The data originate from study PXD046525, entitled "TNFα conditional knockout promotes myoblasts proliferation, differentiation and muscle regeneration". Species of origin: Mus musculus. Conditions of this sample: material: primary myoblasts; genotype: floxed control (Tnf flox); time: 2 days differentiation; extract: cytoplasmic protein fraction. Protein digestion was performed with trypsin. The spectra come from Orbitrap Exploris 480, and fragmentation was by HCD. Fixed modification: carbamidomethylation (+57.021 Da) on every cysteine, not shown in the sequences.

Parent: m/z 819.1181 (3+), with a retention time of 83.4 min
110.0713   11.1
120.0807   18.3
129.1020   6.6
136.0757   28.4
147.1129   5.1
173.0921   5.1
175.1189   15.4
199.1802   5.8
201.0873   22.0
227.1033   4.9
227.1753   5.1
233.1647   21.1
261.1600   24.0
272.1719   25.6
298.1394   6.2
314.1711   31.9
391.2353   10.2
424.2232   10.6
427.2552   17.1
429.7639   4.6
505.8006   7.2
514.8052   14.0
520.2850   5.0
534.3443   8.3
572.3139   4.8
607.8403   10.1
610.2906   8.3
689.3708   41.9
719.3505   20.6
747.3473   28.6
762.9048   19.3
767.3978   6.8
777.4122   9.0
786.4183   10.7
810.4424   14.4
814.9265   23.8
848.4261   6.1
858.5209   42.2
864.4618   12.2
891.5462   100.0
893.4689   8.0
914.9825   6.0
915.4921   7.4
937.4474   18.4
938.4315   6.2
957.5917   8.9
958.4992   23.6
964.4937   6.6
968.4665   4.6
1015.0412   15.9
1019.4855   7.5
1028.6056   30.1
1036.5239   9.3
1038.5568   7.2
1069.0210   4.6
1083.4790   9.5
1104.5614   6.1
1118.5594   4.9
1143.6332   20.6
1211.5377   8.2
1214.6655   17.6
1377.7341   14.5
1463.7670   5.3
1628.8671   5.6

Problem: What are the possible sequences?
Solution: {"AELLISTVGPEECVVPFLTRPK": "99%"}

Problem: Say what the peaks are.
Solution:
- 147.1129: y1
- 858.5209: y7
- 429.7639: y7^2
- 957.5917: y8
- 786.4183: y13^2
- 814.9265: y14^2
- 864.4618: y15^2
- 914.9825: y16^2
- 958.4992: y17^2
- 1015.0412: y18^2
- 201.0873: b2
- 314.1711: b3
- 427.2552: b4
- 129.1020: y1-H2O
- 777.4122: y13-H2O^2
- 173.0921: a2
- 120.0807: imm F
- 915.4921: y16^2 M+1

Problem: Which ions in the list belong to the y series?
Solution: y1, y7, y8, y13, y14, y15, y16, y17 and y18.